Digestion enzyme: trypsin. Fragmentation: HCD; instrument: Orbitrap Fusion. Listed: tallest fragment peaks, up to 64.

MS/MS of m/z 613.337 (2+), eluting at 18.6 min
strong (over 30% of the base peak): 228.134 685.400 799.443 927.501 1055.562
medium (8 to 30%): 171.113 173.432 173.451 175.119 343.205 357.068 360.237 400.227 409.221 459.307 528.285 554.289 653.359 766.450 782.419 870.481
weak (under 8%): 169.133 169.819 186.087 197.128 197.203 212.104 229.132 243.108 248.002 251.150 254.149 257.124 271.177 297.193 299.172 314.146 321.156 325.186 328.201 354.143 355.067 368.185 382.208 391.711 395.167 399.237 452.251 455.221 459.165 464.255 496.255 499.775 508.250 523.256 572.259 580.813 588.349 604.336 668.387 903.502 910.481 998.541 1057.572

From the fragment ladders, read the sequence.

Precursor (2+) at m/z 613.337: neutral mass 1224.659 Da.

y ions in order from the C-terminus, measured from water plus a proton (19.018):
y1 175.119: +156.101 = R
y3 360.237: +185.118 = a mass that would fit G + K
y4 459.307: +99.070 = V
y5 588.349: +129.042 = E
y6 685.400: +97.051 = P
y7 799.443: +114.043 = N
y8 870.481: +71.038 = A
y9 927.501: +57.020 = G
y10 998.541: +71.040 = A
y11 1055.562: +57.021 = G
From the final y ion to the full peptide (MH+): 170.10 = a mass that would fit A + V, or G + L/I

Here is the b series, read from the N-terminus and starting from a proton (1.007):
b2 171.113: +170.106 = a mass that would fit A + V, or G + L/I
b3 228.134: +57.021 = G
b4 299.172: +71.038 = A

Putting the steps together: (170.106 Da)GAGANPEV(185.118 Da)R. This is not a full sequence.

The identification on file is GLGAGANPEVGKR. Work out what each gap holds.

GL weighs 170.106, for the gap of 170.106.
GK weighs 185.116, for the gap of 185.118.
The whole peptide comes to 1224.657 Da, against 1224.659 measured.

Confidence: high
Peak labels: {"y1": 175.119, "y3": 360.237, "y4": 459.307, "y5": 588.349, "y6": 685.400, "y6++": 343.205, "y7": 799.443, "y7++": 400.227, "y8": 870.481, "y9": 927.501, "y9++": 464.255, "y10": 998.541, "y10++": 499.775, "y11": 1055.562, "y11++": 528.285, "b2": 171.113, "b3": 228.134, "b4": 299.172, "y7-NH3": 782.419, "y7-NH3++": 391.711, "y9-NH3": 910.481, "b6-H2O": 409.221, "a4": 271.177, "p-H2O++": 604.336, "int(AN)": 186.087, "int(NP)": 212.104, "int(GAN)": 243.108, "int(GAGA)": 257.124, "int(AGAN)": 314.146}